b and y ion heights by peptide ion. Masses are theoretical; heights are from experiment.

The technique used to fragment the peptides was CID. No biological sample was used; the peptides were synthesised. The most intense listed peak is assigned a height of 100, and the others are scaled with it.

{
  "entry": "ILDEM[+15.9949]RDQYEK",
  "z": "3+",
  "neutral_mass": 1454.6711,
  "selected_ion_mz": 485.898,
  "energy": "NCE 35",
  "peaks": {"227.175": [6, "b2"], "557.745": [2, "y8^2+"], "615.259": [100, "y9^2+"], "671.801": [18, "y10^2+"]}
}

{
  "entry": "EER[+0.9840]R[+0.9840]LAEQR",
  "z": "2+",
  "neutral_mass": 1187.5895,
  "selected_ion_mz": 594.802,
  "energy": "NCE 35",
  "peaks": {"175.119": [5, "y1"], "259.092": [1, "b2"], "303.178": [41, "y2"], "387.217": [3, "y6^2+"], "416.178": [5, "b3"], "432.220": [91, "y3"], "465.759": [29, "y7^2+"], "503.257": [93, "y4"], "530.281": [3, "y8^2+"], "573.263": [100, "b4"], "616.341": [57, "y5"], "686.347": [6, "b5"], "757.384": [9, "b6"], "773.426": [25, "y6"], "886.427": [5, "b7"], "930.512": [2, "y7"], "1014.485": [3, "b8"]}
}

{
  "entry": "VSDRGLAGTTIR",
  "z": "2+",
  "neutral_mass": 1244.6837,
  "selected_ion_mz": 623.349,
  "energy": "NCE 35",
  "peaks": {"288.203": [2, "y2"], "389.251": [2, "y3"], "458.236": [7, "b4"], "472.785": [73, "y9^2+"], "490.298": [2, "y4"], "515.257": [2, "b5"], "530.299": [100, "y10^2+"], "547.320": [4, "y5"], "573.815": [7, "y11^2+"], "618.357": [4, "y6"], "699.378": [3, "b7"], "731.441": [2, "y7"], "788.462": [22, "y8"], "857.448": [3, "b9"], "958.495": [4, "b10"], "1071.579": [9, "b11"]}
}

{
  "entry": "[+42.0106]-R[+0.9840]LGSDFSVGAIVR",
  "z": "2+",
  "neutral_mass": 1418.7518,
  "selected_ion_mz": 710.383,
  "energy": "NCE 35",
  "peaks": {"200.103": [1, "b1"], "274.187": [15, "y2"], "313.187": [11, "b2"], "370.208": [3, "b3"], "387.271": [19, "y3"], "403.688": [1, "b7^2+"], "424.753": [1, "y8^2+"], "457.241": [3, "b4"], "458.309": [20, "y4"], "515.330": [47, "y5"], "517.251": [2, "b10^2+"], "554.293": [4, "y11^2+"], "572.267": [4, "b5"], "610.835": [77, "y12^2+"], "614.398": [17, "y6"], "623.327": [5, "b12^2+"], "701.430": [100, "y7"], "719.336": [5, "b6"], "806.368": [4, "b7"], "848.499": [8, "y8"], "905.436": [4, "b8"], "962.458": [12, "b9"], "963.526": [13, "y9"], "1033.495": [18, "b10"], "1050.558": [6, "y10"], "1107.579": [31, "y11"], "1146.579": [17, "b11"], "1220.663": [44, "y12"], "1245.647": [11, "b12"]}
}

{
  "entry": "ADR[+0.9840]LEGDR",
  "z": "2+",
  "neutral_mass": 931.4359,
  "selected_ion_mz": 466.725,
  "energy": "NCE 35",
  "peaks": {"175.119": [8, "y1"], "187.071": [4, "b2"], "229.124": [4, "b4^2+"], "290.146": [3, "y2"], "344.156": [13, "b3"], "347.167": [33, "y3"], "373.693": [17, "y6^2+"], "431.207": [6, "y7^2+"], "457.241": [100, "b4"], "476.210": [35, "y4"], "586.283": [8, "b5"], "589.294": [33, "y5"], "643.305": [2, "b6"], "746.379": [3, "y6"], "758.332": [6, "b7"]}
}

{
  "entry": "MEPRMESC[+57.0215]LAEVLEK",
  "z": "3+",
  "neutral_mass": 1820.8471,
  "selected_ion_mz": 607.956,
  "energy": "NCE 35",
  "peaks": {"261.090": [9, "b2"], "389.239": [1, "y3"], "401.239": [1, "y7^2+"], "488.308": [2, "y4"], "511.199": [4, "b8^2+"], "514.244": [1, "b4"], "524.771": [1, "y9^2+"], "567.741": [7, "b9^2+"], "589.292": [2, "y10^2+"], "617.350": [4, "y5"], "667.781": [2, "b11^2+"], "688.388": [11, "y6"], "717.315": [2, "b12^2+"], "773.857": [1, "b13^2+"], "774.327": [2, "b6"], "781.389": [100, "y13^2+"], "801.472": [4, "y7"], "838.378": [2, "b14^2+"], "845.911": [7, "y14^2+"], "861.359": [1, "b7"]}
}

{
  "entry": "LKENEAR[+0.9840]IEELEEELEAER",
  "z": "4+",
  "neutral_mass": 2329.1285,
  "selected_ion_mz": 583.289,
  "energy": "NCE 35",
  "peaks": {"175.119": [2, "y1"], "243.140": [3, "b4^2+"], "304.162": [9, "y2"], "309.166": [9, "y5^2+"], "373.688": [3, "y6^2+"], "375.199": [33, "y3"], "438.209": [5, "y7^2+"], "485.272": [1, "b4"], "485.916": [14, "b12^3+"], "502.730": [1, "y8^2+"], "504.241": [57, "y4"], "528.930": [12, "b13^3+"], "542.785": [3, "b9^2+"], "559.272": [1, "y9^2+"], "571.944": [31, "b14^3+"], "607.307": [5, "b10^2+"], "609.639": [25, "b15^3+"], "617.325": [23, "y5"], "652.653": [37, "b16^3+"], "663.849": [15, "b11^2+"], "676.332": [16, "b17^3+"], "696.990": [1, "y17^3+"], "719.346": [9, "b18^3+"], "728.370": [19, "b12^2+"], "739.689": [2, "y18^3+"], "746.368": [6, "y6"], "792.891": [21, "b13^2+"], "857.413": [100, "b14^2+"], "858.918": [4, "y14^2+"], "875.411": [4, "y7"], "913.955": [18, "b15^2+"], "978.476": [3, "b16^2+"]}
}

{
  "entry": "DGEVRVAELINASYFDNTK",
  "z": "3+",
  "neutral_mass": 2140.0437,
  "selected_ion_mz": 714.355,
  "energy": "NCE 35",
  "peaks": {"248.160": [2, "y2"], "302.098": [1, "b3"], "312.653": [1, "y5^2+"], "362.203": [6, "y3"], "394.185": [2, "y6^2+"], "401.167": [2, "b4"], "428.712": [4, "b8^2+"], "437.701": [2, "y7^2+"], "473.219": [4, "y8^2+"], "477.230": [28, "y4"], "485.254": [48, "b9^2+"], "530.241": [23, "y9^2+"], "541.796": [47, "b10^2+"], "557.268": [4, "b5"], "586.783": [7, "y10^2+"], "598.817": [31, "b11^2+"], "624.299": [82, "y5"], "634.336": [98, "b12^2+"], "643.325": [8, "y11^2+"], "656.336": [5, "b6"], "677.852": [62, "b13^2+"], "727.373": [9, "b7"], "743.365": [2, "y13^2+"], "759.383": [17, "b14^2+"], "787.362": [61, "y6"], "792.899": [2, "y14^2+"], "832.918": [30, "b15^2+"], "856.416": [29, "b8"], "870.949": [5, "y15^2+"], "874.394": [100, "y7"], "890.431": [12, "b16^2+"], "920.484": [4, "y16^2+"], "945.431": [35, "y8"], "947.453": [15, "b17^2+"], "969.500": [60, "b9"], "985.005": [2, "y17^2+"], "997.976": [18, "b18^2+"], "1013.516": [2, "y18^2+"], "1059.474": [66, "y9"], "1082.584": [37, "b10"], "1172.558": [4, "y10"], "1196.627": [4, "b11"], "1267.664": [2, "b12"]}
}

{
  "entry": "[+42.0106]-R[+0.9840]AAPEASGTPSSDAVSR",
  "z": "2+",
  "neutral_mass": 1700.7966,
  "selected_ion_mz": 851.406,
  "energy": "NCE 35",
  "peaks": {"262.151": [4, "y2"], "271.140": [12, "b2"], "342.177": [28, "b3"], "361.219": [4, "y3"], "432.257": [3, "y4"], "439.230": [2, "b4"], "547.283": [4, "y5"], "568.273": [9, "b5"], "632.294": [2, "y13^2+"], "634.315": [4, "y6"], "639.310": [13, "b6"], "680.821": [95, "y14^2+"], "716.339": [33, "y15^2+"], "720.834": [3, "b15^2+"], "721.348": [2, "y7"], "726.342": [12, "b7"], "751.858": [51, "y16^2+"], "783.363": [2, "b8"], "818.400": [100, "y8"], "884.411": [37, "b9"], "919.448": [16, "y9"], "976.469": [39, "y10"], "1063.501": [38, "y11"], "1068.496": [3, "b11"], "1134.539": [17, "y12"], "1155.528": [1, "b12"], "1270.555": [4, "b13"], "1360.634": [70, "y14"], "1431.671": [3, "y15"], "1440.660": [13, "b15"], "1502.708": [6, "y16"], "1527.692": [1, "b16"]}
}

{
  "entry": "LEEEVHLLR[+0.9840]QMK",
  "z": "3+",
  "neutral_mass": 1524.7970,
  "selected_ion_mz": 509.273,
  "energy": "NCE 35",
  "peaks": {"243.134": [14, "b2"], "369.177": [2, "b6^2+"], "372.177": [1, "b3"], "406.212": [2, "y3"], "425.719": [1, "b7^2+"], "463.766": [2, "y7^2+"], "501.219": [6, "b4"], "513.300": [1, "y8^2+"], "560.803": [2, "b9^2+"], "563.297": [2, "y4"], "577.821": [4, "y9^2+"], "624.833": [3, "b10^2+"], "642.342": [100, "y10^2+"], "676.381": [4, "y5"], "706.864": [19, "y11^2+"], "789.465": [2, "y6"]}
}

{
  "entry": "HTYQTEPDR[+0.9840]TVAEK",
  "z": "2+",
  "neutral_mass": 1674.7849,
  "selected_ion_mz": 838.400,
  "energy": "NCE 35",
  "peaks": {"239.114": [6, "b2"], "347.193": [16, "y3"], "402.177": [12, "b3"], "446.261": [10, "y4"], "458.740": [2, "y8^2+"], "530.236": [13, "b4"], "547.309": [44, "y5"], "565.249": [1, "b9^2+"], "631.283": [19, "b5"], "637.815": [1, "y11^2+"], "700.826": [6, "b12^2+"], "704.394": [32, "y6"], "719.346": [2, "y12^2+"], "760.326": [100, "b6"], "765.347": [4, "b13^2+"], "769.870": [9, "y13^2+"], "819.421": [21, "y7"], "857.379": [1, "b7"], "916.473": [86, "y8"], "972.406": [44, "b8"], "1045.516": [15, "y9"], "1129.491": [11, "b9"], "1146.564": [18, "y10"], "1230.539": [2, "b10"], "1274.622": [13, "y11"], "1329.607": [12, "b11"], "1400.644": [12, "b12"], "1437.686": [54, "y12"], "1529.687": [7, "b13"], "1538.733": [5, "y13"]}
}